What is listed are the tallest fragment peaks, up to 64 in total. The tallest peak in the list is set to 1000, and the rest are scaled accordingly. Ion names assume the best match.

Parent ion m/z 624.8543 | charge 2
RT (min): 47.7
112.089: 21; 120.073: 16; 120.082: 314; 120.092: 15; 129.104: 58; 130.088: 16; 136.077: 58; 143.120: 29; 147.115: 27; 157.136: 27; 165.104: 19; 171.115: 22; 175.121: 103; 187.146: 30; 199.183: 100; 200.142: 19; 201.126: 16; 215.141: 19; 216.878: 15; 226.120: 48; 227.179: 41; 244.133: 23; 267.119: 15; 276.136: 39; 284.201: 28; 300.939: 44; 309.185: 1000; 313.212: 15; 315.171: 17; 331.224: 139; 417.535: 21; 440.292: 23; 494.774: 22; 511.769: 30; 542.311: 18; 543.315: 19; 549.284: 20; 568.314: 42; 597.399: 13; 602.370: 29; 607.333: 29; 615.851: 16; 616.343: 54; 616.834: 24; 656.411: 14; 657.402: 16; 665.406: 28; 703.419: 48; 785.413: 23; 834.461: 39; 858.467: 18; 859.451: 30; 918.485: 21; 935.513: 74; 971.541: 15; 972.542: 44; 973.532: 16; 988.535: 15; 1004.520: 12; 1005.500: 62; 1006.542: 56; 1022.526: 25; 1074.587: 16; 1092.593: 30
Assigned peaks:
175.121,y(1)
331.224,y(2)
1022.526,y(8)
511.769,y(8)²⁺
568.314,y(9)²⁺
227.179,b(2)
284.201,b(3)
918.485,b(8)
1074.587,b(9)
313.212,y(2)-H2O
542.311,y(4)-NH3
785.413,y(6)-NH3
1004.520,y(8)-H2O
1005.500,y(8)-NH3
199.183,a(2)
615.851,parent-H2O²⁺
616.343,parent-NH3²⁺
112.089,immonium R-NH3
136.077,immonium Y
Likeliest peptide: IIGYGWLDRR, very strong
Molecular formula: C58H89N17O14; Calculated mass: 1247.6775 Da; Precursor error: +13.2 ppm; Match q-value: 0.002
Probably co-isolated: GSVATMTSNILR, 2+, precursor 625.34. Ions: b(3) 244.133, b(4) 315.171, y(5) 602.370, y(6) 703.419, y(7) 834.461, y(8) 935.513, y(9) 1006.542

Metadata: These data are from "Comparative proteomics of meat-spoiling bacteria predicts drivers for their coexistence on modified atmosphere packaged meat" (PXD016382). Recorded for this sample: material: bacterial cells; medium: meat simulation medium; time: exponential growth phase. Digested with trypsin. Mass spectrometer: Q Exactive HF-X. Fragmentation method: HCD.